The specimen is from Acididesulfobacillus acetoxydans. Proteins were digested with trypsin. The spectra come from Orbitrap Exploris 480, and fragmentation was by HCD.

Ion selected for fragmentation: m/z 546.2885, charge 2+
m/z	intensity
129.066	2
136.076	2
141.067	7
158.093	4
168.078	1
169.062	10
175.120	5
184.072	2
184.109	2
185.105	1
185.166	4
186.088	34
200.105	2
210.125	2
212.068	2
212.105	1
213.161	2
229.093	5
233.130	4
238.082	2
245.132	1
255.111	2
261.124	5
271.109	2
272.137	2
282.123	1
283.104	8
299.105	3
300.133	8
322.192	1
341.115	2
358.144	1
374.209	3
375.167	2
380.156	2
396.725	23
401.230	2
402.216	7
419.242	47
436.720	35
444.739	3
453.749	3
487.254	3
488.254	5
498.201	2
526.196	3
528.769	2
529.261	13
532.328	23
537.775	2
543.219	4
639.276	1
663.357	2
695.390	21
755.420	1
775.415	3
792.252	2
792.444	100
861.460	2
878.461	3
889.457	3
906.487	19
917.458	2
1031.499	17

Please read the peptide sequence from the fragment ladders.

Precursor: m/z 546.2885; charge: 2+; neutral mass: 1090.562 Da.

Stepping through the y ions from the C-terminus, beginning from water plus a proton (19.018):
y1 175.120: +156.102 = R
y2 322.192: +147.072 = F
y3 419.242: +97.050 = P
y4 532.328: +113.086 = L/I
y5 695.390: +163.062 = Y
y6 792.444: +97.054 = P
y7 906.487: +114.043 = N
Mass difference, last y ion to MH+: 185.08 = tentatively A + N, or G + Q, order unknown

b series read N-terminus first; origin at a proton (1.007):
b2 186.088: +185.081 = tentatively A + N, or G + Q, order unknown
b3 300.133: +114.045 = N
b? 917.458: +617.325 = a stretch that the mass alone does not identify
Whole peptide (MH+, less water) minus the last b ion: 156.10 = R

That gives {185.081}NPYLPFR; these steps do not settle the rest. Any L could be I.

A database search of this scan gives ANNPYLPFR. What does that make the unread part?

185.081 = AN (calculated 185.080)
Calculated mass 1090.556 Da; observed 1090.562 Da.

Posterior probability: 0.99
Fragment matches:
* 175.120 = y1+ +R
* 322.192 = y2+ +F
* 419.242 = y3+ +P
* 532.328 = y4+ +L
* 695.390 = y5+ +Y
* 792.444 = y6+ +P
* 396.725 = y6++
* 906.487 = y7+ +N
* 453.749 = y7++
* 186.088 = b2+ +AN
* 300.133 = b3+ +N
* 917.458 = b8+
* 401.230 = y3-H2O+
* 402.216 = y3-NH3+
* 775.415 = y6-NH3+
* 889.457 = y7-NH3+
* 168.078 = b2-H2O+
* 169.062 = b2-NH3+
* 282.123 = b3-H2O+
* 283.104 = b3-NH3+
* 380.156 = b4-NH3+
* 543.219 = b5-NH3+
* 158.093 = a2+
* 272.137 = a3+
* 537.775 = prec-NH3++
* 184.109 = int(NP-CO)
* 212.105 = int(NP)
* 229.093 = int(NN)
* 233.130 = int(PY-CO)
* 261.124 = int(PY)
* 374.209 = int(PYL)
* 375.167 = int(NPY)
* 488.254 = int(NPYL)
* 136.076 = imm Y